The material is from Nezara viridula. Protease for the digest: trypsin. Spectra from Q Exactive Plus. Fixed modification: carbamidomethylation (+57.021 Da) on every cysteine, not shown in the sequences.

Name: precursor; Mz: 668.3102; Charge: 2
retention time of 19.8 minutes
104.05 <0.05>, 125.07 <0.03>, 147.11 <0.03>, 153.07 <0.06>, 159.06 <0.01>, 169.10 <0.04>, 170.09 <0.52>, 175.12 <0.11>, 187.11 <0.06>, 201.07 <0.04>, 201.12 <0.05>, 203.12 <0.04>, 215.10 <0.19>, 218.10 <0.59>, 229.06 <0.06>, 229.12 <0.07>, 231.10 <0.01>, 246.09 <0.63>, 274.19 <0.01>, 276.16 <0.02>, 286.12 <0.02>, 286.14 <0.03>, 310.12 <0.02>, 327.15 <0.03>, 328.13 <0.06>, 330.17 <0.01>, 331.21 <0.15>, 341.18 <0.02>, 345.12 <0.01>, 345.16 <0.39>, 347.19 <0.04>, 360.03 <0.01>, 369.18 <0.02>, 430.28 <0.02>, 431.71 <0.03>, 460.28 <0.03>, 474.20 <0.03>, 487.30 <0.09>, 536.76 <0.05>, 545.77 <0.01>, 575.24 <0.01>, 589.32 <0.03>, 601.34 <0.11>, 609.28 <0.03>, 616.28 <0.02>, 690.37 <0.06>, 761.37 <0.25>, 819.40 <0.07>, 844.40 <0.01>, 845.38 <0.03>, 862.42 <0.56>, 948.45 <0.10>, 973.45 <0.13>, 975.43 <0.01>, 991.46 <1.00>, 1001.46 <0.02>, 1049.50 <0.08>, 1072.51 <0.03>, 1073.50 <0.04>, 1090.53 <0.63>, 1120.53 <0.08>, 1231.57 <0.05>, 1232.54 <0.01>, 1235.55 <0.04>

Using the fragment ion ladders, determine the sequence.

From precursor m/z 668.3102 and charge 2+, the neutral mass comes to 1334.606 Da.

y series read C-terminus first; origin at water plus a proton (19.018):
y1 175.12: +156.10 = R
y2 274.19: +99.07 = V
y3 331.21: +57.02 = G
y4 430.28: +99.07 = V
y5 487.30: +57.02 = G
y6 601.34: +114.04 = N
y7 761.37: +160.03 = C(+57.02)
y8 862.42: +101.05 = T
y9 991.46: +129.04 = E
y10 1090.53: +99.07 = V
Last y ion to whole peptide (MH+): 245.08 = a mass that would fit M + N

b ions read from the N-terminal end; the starting point is a proton (1.007):
b2 246.09: +245.08 = a mass that would fit M + N
b3 345.16: +99.07 = V
b4 474.20: +129.04 = E
b5 575.24: +101.04 = T

Combined: [gap 245.08]VETCNGVGVR. These steps give only the mass of each gap.

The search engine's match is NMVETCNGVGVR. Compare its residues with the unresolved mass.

245.08: NM, 245.083 by calculation
Total: 1334.607 Da calculated, 1334.606 Da from the precursor.

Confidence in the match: very high
Marked peaks: 104.05 (immonium M), 175.12 (y1), 201.12 (int. VE-28), 218.10 (a2), 229.06 (b2-17), 229.12 (int. VE), 231.10 (int. ET), 246.09 (b2), 274.19 (y2), 327.15 (b3-18), 328.13 (b3-17), 330.17 (int. VET), 331.21 (y3), 345.16 (b3), 430.28 (y4), 431.71 (y8^2+), 474.20 (b4), 487.30 (y5), 536.76 (y10-18^2+), 545.77 (y10^2+), 575.24 (b5), 601.34 (y6), 761.37 (y7), 844.40 (y8-18), 862.42 (y8), 973.45 (y9-18), 991.46 (y9), 1072.51 (y10-18), 1073.50 (y10-17), 1090.53 (y10)
Probably mixed in: VDATEETELAEK, charge 2, m/z 667.82; its peaks: 147.11 (y1), 215.10 (b2), 276.16 (y2), 286.14 (b3), 347.19 (y3), 460.28 (y4), 589.32 (y5), 690.37 (y6), 819.40 (y7), 948.45 (y8), 1049.50 (y9), 1120.53 (y10)